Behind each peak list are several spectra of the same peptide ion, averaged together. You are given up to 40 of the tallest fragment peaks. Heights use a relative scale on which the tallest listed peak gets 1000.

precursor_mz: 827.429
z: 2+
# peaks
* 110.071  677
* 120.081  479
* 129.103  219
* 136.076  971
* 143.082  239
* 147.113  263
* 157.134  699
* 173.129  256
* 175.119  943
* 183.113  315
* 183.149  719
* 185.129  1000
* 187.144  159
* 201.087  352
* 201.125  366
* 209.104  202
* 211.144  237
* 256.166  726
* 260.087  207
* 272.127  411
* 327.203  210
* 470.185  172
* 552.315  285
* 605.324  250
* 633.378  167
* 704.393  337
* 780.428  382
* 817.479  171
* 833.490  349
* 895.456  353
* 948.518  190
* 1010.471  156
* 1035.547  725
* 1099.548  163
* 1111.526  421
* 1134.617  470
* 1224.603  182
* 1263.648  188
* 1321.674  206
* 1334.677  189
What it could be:
1. ALAAEVSDSLYLVM[Oxidation]R (0.90)
Monoisotopic mass: 1652.8444 Da | Share of listed intensity explained: 48% | Protein: Phospho-2-dehydro-3-deoxyheptonate aldolase, Tyr-sensitive (aroF, P00888) | Residues: 79-93 | Taxon: Escherichia coli | Order not shown by the fragments: A1-L2, E5-V6, S7-M14
Ions assigned:
136.08 → imm(Y)
157.13 → a2
175.12 → y1
185.13 → b2
256.17 → b3
272.13 → AAE internal
327.20 → b4
633.38 → y5-CH4SO
833.49 → y7-CH4SO
948.52 → y8-CH4SO
1035.55 → y9-CH4SO
1099.55 → y9
1134.62 → y10-CH4SO
1263.65 → y11-CH4SO

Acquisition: The sample was prepared from Escherichia coli. Fragment ions were generated by HCD.